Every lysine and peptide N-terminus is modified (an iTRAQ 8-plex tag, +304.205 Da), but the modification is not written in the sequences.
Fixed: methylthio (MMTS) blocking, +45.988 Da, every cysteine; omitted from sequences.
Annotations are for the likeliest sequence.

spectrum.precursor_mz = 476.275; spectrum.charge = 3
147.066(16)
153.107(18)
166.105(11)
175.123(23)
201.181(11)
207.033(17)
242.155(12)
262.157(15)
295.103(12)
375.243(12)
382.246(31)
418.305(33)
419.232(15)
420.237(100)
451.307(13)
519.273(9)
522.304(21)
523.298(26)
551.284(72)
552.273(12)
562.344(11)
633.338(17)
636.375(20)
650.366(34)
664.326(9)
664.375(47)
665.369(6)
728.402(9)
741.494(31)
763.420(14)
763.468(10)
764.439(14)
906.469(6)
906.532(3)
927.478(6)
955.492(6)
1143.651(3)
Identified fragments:
* 175.123 = y1
* 262.157 = y2
* 375.243 = y3
* 420.237 = b1
* 522.304 = y4
* 523.298 = a2
* 551.284 = b2
* 633.338 = y5-NH3
* 636.375 = a3
* 650.366 = y5
* 664.375 = b3
Sequence: DMILQFISR
P(correct): 0.99
Also possible: -
PTMs: only the fixed ones; Molecular formula: C57[13C]7H107N16[15N]O17S; Calculated mass: 1425.7957 Da; Explained intensity: 54%; Bonds covered: 8 of 8; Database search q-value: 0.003; Taxon: Homo sapiens; Measured neutral mass: 1425.803 Da; Residues whose order the peaks leave open: none

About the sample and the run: The biological source of the sample is Homo sapiens. Conditions of this sample: strain: Calu-3; material: cells. Protease: trypsin. The mass spectrometer used for acquisition was TripleTOF 5600.